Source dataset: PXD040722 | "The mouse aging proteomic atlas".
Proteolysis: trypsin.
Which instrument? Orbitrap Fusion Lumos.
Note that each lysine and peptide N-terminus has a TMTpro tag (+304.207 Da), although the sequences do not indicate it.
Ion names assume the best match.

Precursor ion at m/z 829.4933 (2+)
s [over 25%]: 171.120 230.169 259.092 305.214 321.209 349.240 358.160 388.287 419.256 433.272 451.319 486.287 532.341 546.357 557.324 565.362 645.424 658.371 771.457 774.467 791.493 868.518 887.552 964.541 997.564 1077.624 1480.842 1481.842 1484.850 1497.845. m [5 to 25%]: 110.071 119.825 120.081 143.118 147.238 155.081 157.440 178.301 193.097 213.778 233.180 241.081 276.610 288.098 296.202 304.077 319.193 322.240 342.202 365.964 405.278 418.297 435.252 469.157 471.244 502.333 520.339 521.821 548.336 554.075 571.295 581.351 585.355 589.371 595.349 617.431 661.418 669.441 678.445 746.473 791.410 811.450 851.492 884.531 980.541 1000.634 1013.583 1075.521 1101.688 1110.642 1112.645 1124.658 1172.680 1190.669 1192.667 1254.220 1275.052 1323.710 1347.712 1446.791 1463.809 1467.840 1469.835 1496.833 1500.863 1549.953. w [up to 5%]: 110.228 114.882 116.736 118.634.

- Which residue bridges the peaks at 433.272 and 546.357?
  A gap of 113.085 fits leucine or isoleucine (L/I), residue mass 113.084.

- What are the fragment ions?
  451.32: y1
433.27: b1
546.36: b2
774.47: b4
964.54: b5
405.28: a1
746.47: a4
305.21: cleaved tag

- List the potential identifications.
  1. QILDW(+3.99)AATK | 90%